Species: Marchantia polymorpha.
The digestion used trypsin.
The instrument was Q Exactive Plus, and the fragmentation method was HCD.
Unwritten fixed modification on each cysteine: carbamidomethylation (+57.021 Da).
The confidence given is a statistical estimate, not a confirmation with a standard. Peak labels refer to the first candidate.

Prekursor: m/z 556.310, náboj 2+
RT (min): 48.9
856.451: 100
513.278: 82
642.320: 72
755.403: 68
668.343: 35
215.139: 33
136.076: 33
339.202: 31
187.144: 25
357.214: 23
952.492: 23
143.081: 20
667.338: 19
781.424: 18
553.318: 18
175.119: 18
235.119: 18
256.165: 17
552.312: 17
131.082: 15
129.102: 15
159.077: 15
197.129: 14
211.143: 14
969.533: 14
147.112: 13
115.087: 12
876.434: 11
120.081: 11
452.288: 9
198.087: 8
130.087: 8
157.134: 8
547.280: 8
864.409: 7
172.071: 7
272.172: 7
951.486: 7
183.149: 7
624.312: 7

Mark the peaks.
175.119,y1
272.172,y2
513.278,y5
642.320,y6
755.403,y7
856.451,y8
969.533,y9
143.081,b2
256.165,b3
357.214,b4
624.312,y6-H2O
339.202,b4-H2O
452.288,b5-H2O
115.087,a2
187.144,internal-IT-CO
197.129,internal-IT-H2O
215.139,internal-IT

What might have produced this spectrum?
AAITIEPSGPR [very strong, 99%]